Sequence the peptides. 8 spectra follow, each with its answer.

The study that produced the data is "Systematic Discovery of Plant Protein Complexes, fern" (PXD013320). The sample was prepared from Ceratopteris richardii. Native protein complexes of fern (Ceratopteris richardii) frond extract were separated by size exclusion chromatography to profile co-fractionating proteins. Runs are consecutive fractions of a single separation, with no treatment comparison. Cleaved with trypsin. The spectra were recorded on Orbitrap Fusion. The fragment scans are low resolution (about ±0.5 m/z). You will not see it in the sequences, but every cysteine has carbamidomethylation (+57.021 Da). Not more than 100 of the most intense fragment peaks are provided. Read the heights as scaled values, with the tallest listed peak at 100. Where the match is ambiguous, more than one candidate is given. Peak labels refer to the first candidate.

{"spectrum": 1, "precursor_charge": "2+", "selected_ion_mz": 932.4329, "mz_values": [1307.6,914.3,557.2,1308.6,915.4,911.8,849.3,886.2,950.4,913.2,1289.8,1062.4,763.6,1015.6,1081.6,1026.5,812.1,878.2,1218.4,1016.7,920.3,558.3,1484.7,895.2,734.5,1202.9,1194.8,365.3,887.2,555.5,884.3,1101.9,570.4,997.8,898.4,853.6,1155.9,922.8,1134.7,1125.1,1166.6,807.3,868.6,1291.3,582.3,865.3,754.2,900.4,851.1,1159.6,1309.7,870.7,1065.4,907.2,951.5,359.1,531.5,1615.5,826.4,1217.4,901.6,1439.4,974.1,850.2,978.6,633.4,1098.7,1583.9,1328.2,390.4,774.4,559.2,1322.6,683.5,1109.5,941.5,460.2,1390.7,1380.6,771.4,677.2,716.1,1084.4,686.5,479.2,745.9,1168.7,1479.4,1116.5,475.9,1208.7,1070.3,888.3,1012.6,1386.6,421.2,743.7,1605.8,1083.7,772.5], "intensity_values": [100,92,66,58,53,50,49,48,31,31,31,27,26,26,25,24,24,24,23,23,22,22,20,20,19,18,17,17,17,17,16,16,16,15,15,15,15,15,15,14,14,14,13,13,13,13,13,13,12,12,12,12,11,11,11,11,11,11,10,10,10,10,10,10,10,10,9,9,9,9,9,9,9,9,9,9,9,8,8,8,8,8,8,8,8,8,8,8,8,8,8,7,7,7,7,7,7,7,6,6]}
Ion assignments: 460.2 -> y4 | 557.2 -> y5 | 558.3 -> y5 13C | 849.3 -> b6 | 850.2 -> b6 13C | 914.3 -> y8 | 915.4 -> y8 13C | 950.4 -> b7 | 951.5 -> b7 13C | 1015.6 -> y9 | 1307.6 -> b10 | 1308.6 -> b10 13C | 1386.6 -> b11-18 | 1484.7 -> y12
Ranking:
* YESPWWTPFLPPSEQ: strong, 90%
Calculated mass: 1862.8516 Da
Measured neutral mass: 1862.851 Da

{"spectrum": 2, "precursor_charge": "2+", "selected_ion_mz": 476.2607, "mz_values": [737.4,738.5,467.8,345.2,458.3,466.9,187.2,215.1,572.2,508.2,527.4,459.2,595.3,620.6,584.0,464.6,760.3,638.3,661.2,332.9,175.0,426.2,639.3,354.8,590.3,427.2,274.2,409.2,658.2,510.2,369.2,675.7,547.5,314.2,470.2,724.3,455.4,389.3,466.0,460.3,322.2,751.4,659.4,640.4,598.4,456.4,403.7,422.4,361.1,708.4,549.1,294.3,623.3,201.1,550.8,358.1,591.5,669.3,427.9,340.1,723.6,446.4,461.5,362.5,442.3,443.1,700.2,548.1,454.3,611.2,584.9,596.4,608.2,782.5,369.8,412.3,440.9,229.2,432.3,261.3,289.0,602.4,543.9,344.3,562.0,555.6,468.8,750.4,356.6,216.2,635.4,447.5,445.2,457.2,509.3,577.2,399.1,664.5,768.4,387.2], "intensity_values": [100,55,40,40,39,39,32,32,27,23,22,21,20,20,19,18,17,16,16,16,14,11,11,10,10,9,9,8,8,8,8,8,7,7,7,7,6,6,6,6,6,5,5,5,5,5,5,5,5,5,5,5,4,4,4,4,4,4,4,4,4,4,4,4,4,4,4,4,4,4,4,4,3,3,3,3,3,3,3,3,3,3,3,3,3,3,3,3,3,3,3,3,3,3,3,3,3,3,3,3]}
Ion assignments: 187.2 -> a2 | 215.1 -> b2 | 294.3 -> y2 | 314.2 -> b3 | 409.2 -> y3 | 442.3 -> b4 | 466.9 -> parent-18^2 | 510.2 -> y4 | 638.3 -> y5 | 658.2 -> b6 | 737.4 -> y6 | 738.5 -> y6 13C
Ranking:
* TIVQTDFK: very strong, 99%
Calculated mass: 950.5073 Da
Measured neutral mass: 950.507 Da

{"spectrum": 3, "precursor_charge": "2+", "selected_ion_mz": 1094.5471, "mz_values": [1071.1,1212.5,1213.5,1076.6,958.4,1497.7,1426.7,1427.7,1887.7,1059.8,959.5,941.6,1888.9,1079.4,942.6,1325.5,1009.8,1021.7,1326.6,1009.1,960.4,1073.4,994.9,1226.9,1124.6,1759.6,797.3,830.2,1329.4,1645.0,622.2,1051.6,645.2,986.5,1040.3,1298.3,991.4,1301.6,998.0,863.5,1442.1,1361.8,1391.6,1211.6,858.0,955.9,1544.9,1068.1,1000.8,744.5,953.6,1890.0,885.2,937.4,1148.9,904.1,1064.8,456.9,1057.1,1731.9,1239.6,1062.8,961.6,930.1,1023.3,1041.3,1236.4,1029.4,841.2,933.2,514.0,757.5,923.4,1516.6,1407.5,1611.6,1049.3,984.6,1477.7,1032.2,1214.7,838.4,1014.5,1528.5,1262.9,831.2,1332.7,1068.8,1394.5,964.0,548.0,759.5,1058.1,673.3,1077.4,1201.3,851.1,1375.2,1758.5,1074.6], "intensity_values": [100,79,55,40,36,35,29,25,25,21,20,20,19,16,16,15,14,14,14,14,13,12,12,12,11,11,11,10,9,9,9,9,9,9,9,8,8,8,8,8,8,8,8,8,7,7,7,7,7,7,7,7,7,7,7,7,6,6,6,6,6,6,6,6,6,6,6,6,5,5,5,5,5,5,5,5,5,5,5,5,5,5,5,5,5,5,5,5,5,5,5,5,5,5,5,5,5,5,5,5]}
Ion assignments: 645.2 -> y7 | 673.3 -> b7-18 | 744.5 -> b8-18 | 863.5 -> b9 | 958.4 -> b10-18 | 1073.4 -> b11-18 | 1079.4 -> y11-18 | 1212.5 -> y12 | 1213.5 -> y12 13C | 1325.5 -> y13 | 1326.6 -> y13 13C | 1426.7 -> y14 | 1427.7 -> y14 13C | 1497.7 -> y15 | 1731.9 -> y17 | 1887.7 -> b19 | 1888.9 -> b19 13C
Ranking:
* AASNLSFATIDPNQLSGAEPGK: very strong, 99%
Calculated mass: 2187.0808 Da
Measured neutral mass: 2187.080 Da

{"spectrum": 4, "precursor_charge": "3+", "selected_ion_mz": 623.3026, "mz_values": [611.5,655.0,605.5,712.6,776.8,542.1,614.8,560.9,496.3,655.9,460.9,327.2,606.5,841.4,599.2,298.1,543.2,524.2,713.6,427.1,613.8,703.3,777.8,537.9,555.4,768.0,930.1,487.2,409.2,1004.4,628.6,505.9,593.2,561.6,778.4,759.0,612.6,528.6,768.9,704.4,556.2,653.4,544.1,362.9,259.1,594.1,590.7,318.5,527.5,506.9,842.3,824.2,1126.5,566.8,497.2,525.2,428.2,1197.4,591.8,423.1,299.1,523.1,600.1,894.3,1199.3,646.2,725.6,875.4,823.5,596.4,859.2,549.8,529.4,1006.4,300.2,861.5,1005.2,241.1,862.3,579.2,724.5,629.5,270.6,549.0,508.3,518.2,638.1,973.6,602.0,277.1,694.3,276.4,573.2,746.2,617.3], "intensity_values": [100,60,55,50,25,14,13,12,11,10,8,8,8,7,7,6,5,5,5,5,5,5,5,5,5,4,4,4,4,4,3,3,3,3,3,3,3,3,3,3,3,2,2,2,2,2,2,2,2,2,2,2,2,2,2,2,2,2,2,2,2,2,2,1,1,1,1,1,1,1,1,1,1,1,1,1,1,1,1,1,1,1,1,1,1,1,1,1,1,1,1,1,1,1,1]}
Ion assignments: 298.1 -> b3-18 | 327.2 -> y6^2 | 427.1 -> b4-18 | 428.2 -> b4-18 13C | 460.9 -> y9^2 | 496.3 -> y10^2 | 542.1 -> b5-18 | 543.2 -> b5-18 13C | 560.9 -> y11^2 | 611.5 -> y12^2 | 653.4 -> y6 | 655.0 -> y13^2 | 712.6 -> y14^2 | 776.8 -> y15^2 | 841.4 -> y16^2
Ranking:
* EGEEDSTEAPVAPPSKPK: very strong, 99%
Calculated mass: 1866.8847 Da
Measured neutral mass: 1866.886 Da

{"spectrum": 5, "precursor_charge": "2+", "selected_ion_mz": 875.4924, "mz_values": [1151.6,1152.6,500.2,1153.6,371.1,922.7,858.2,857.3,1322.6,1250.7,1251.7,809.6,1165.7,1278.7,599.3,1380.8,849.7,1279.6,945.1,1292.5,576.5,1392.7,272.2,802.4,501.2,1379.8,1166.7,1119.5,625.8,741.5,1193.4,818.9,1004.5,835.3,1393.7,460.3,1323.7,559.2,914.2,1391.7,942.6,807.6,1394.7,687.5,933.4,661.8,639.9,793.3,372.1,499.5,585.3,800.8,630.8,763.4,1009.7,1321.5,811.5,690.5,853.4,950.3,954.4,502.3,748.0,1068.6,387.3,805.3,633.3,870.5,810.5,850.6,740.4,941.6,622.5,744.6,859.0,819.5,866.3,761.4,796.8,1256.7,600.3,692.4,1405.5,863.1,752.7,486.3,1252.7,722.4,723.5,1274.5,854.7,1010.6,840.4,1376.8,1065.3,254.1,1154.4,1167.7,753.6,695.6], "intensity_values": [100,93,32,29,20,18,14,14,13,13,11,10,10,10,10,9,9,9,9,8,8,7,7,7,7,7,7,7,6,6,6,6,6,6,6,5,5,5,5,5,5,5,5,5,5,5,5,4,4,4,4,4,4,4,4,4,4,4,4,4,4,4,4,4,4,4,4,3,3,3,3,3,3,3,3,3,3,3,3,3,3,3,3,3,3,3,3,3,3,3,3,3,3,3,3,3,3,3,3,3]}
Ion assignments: 254.1 -> b3-18 | 272.2 -> b3 | 371.1 -> b4 | 372.1 -> b4 13C | 500.2 -> b5 | 501.2 -> b5 13C | 599.3 -> b6 | 600.3 -> b6 13C | 809.6 -> b8 | 810.5 -> b8 13C | 853.4 -> y7-17 | 870.5 -> y7 | 941.6 -> y8 | 1151.6 -> y10 | 1250.7 -> y11 | 1251.7 -> y11 13C | 1379.8 -> y12
Ranking:
* (ac)-ASAVEVPLAPLEEVKR: strong, 90%
Calculated mass: 1748.9673 Da
Measured neutral mass: 1748.970 Da

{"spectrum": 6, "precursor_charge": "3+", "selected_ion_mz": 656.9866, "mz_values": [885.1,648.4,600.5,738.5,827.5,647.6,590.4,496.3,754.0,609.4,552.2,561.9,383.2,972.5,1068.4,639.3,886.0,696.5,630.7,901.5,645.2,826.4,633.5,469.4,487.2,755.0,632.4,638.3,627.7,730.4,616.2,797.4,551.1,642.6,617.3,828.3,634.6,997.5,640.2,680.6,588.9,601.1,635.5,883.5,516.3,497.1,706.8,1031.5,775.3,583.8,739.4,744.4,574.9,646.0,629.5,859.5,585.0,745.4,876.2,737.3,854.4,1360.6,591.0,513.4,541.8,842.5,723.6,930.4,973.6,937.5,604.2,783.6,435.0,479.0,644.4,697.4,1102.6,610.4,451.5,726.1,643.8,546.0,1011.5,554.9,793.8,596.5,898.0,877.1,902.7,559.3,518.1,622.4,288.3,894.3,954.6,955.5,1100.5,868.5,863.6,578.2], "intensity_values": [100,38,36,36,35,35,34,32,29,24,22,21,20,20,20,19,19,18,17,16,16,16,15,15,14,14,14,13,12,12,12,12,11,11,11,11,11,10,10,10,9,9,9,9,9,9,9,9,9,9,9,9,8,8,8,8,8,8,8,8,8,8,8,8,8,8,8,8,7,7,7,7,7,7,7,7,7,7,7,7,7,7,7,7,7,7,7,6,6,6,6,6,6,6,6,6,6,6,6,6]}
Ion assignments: 383.2 -> y3 | 496.3 -> y4 | 497.1 -> y4 13C | 541.8 -> y9-18^2 | 551.1 -> y9^2 | 552.2 -> y13^3 | 578.2 -> b5 | 590.4 -> y14^3 | 609.4 -> y5 | 610.4 -> y5 13C | 616.2 -> b10^2 | 632.4 -> y10^2 | 633.5 -> y15^3 | 696.5 -> y11^2 | 737.3 -> b12^2 | 738.5 -> y6 | 739.4 -> y6 13C | 754.0 -> y12^2 | 793.8 -> b13^2 | 827.5 -> y13^2 | 883.5 -> y7-18 | 885.1 -> y14^2 | 898.0 -> b15^2 | 901.5 -> y7 | 902.7 -> y7 13C | 954.6 -> y8-18 | 972.5 -> y8 | 973.6 -> y8 13C | 997.5 -> b8 | 1068.4 -> b9 | 1100.5 -> y9 | 1360.6 -> b11
Ranking:
* AEDFDKYQAYELIHAR: very strong, 99%
Calculated mass: 1967.9377 Da
Measured neutral mass: 1967.938 Da

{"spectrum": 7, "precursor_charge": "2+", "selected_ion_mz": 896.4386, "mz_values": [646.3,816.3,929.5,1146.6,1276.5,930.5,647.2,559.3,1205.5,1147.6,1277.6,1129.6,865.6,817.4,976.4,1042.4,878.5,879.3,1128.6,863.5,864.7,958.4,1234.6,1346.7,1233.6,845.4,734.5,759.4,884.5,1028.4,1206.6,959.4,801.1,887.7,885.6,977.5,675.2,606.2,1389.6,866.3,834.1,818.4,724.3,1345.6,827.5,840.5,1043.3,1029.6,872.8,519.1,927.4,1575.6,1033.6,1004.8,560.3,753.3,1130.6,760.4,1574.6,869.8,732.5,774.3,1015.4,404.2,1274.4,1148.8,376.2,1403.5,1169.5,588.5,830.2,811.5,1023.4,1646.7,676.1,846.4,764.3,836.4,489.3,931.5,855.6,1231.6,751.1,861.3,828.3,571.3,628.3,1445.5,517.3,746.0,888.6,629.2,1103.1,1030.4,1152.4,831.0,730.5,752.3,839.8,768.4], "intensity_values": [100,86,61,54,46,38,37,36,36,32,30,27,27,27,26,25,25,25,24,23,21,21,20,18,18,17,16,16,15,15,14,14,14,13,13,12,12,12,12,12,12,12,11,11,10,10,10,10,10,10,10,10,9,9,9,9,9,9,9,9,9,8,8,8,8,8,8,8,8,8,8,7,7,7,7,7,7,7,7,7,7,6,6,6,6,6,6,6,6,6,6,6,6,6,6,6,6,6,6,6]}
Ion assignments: 559.3 -> y5 | 560.3 -> y5 13C | 628.3 -> y6-18 | 646.3 -> y6 | 647.2 -> y6 13C | 759.4 -> y7 | 760.4 -> y7 13C | 764.3 -> b7 | 816.3 -> y8 | 817.4 -> y8 13C | 845.4 -> b8-18 | 846.4 -> b8-18 13C | 863.5 -> b8 | 887.7 -> parent-18^2 | 929.5 -> y9 | 930.5 -> y9 13C | 958.4 -> b9-18 | 959.4 -> b9-18 13C | 976.4 -> b9 | 977.5 -> b9 13C | 1015.4 -> b10-18 | 1028.4 -> y10 | 1029.6 -> y10 13C | 1033.6 -> b10 | 1128.6 -> b11-18 | 1129.6 -> y11 | 1130.6 -> y11 13C | 1146.6 -> b11 | 1147.6 -> b11 13C | 1233.6 -> b12 | 1345.6 -> y13 | 1574.6 -> b15 | 1575.6 -> b15 13C
Ranking:
* AM(ox)EVDTTVLGLSPEDAK: very strong, 99%
Calculated mass: 1790.8608 Da
Measured neutral mass: 1790.863 Da

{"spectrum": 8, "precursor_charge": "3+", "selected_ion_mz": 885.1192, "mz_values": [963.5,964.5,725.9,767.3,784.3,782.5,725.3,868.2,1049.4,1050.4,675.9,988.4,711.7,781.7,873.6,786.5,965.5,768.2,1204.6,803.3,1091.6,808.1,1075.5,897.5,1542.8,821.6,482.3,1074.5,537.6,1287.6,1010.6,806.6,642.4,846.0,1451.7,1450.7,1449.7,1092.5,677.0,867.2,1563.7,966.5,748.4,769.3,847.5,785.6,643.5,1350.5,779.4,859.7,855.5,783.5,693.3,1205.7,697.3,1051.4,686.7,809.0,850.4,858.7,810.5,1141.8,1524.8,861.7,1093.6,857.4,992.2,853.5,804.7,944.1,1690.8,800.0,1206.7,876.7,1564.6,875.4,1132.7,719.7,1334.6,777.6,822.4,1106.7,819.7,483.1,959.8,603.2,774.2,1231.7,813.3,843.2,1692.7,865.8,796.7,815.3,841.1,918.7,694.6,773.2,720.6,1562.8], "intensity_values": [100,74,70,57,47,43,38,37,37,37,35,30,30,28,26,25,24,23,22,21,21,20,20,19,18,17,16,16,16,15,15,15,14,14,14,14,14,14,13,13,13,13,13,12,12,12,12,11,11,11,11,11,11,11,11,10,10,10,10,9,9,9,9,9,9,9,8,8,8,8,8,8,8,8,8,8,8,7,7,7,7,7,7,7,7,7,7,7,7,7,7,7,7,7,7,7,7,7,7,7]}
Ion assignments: 482.3 -> y8^2 | 675.9 -> b12^2 | 693.3 -> b6 | 725.3 -> b13^2 | 767.3 -> y6 | 768.2 -> y6 13C | 846.0 -> b15^2 | 859.7 -> y15^2 | 944.1 -> b17^2 | 963.5 -> y8 | 964.5 -> y8 13C | 1049.4 -> b9 | 1074.5 -> y9-17 | 1091.6 -> y9 | 1092.5 -> y9 13C | 1204.6 -> y10 | 1205.7 -> y10 13C | 1449.7 -> b13 | 1450.7 -> b13 13C | 1562.8 -> b14 | 1690.8 -> b15
Ranking:
* YGPIYVQDLPM(ox)GVIQPVPFM(ox)TQK: strong, 90%
Calculated mass: 2652.3332 Da
Measured neutral mass: 2652.336 Da